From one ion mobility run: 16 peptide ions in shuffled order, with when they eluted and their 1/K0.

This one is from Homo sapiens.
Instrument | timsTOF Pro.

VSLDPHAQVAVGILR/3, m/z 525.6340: 61.6 min, 1/K0 0.804
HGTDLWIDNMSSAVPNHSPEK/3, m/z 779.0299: 55.4 min, 1/K0 0.982
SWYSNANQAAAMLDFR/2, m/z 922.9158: 80.1 min, 1/K0 1.099
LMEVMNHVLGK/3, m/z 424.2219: 53.9 min, 1/K0 0.758
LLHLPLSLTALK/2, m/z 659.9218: 77.2 min, 1/K0 0.984
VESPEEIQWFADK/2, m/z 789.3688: 67.1 min, 1/K0 1.008
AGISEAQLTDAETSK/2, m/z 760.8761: 41.4 min, 1/K0 1.017
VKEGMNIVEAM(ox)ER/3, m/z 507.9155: 33.5 min, 1/K0 0.808
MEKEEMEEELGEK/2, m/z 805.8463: 33.8 min, 1/K0 1.035
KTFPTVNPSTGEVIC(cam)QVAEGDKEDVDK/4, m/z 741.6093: 58.5 min, 1/K0 0.953
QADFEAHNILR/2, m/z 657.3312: 40.4 min, 1/K0 0.963
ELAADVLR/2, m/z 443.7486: 43.9 min, 1/K0 0.845
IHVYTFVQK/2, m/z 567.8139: 39.9 min, 1/K0 0.889
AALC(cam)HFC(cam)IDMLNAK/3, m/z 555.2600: 63.5 min, 1/K0 0.838
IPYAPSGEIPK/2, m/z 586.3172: 46.7 min, 1/K0 0.917
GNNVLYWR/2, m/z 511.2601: 47.8 min, 1/K0 0.834